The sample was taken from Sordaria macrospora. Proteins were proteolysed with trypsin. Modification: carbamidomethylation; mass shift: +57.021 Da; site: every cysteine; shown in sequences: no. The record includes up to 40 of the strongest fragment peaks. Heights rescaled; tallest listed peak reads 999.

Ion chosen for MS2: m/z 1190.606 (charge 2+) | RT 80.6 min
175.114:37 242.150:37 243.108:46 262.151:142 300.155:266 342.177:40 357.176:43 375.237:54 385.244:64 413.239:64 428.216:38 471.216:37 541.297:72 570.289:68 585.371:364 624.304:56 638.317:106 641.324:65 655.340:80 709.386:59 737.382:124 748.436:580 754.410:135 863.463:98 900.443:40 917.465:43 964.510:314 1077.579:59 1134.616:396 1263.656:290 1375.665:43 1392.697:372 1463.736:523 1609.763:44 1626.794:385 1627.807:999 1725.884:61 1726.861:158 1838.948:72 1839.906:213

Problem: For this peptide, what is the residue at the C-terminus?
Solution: Arginine, i.e. R.

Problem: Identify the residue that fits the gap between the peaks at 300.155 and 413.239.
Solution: Gap: 113.084 | Match: leucine or isoleucine (L/I) | Residue mass: 113.084

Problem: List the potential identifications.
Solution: LADLQNVYAEEGITDYPLISR
Confidence in the match: 99%

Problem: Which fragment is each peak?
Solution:
  748.436 y6
  1463.736 y13
  1134.616 y10
  1626.794 y14
  1392.697 y12
  585.371 y5
  964.510 y8
  1263.656 y11
  300.155 b3
  1839.906 y16
  262.151 y2
  754.410 b7
  737.382 b7-NH3
  638.317 b6-NH3
  863.463 y7
  655.340 b6
  541.297 b5
  385.244 a4
  413.239 b4
  1725.884 y15
  375.237 y3
  243.108 internal-QN
  1609.763 y14-NH3
  917.465 b8
  1375.665 y12-NH3
  357.176 internal-DLQ
  900.443 b8-NH3
  342.177 internal-QNV
  428.216 internal-ADLQ
  242.150 internal-LQ
  471.216 internal-DLQN

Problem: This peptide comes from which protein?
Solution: SCD domain-containing protein (SMACR_03947, A0A8S8ZYE5), residues 231 to 251.

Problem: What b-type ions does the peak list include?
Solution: b3, b4, b5, b6, b7 and b8.

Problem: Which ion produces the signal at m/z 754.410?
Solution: The annotation at m/z 754.410 is b7, which stands for the first 7 residues (LADLQNV), charge 1+.

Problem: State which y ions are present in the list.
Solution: y2, y3, y5, y6, y7, y8, y10, y11, y12, y13, y14, y15 and y16.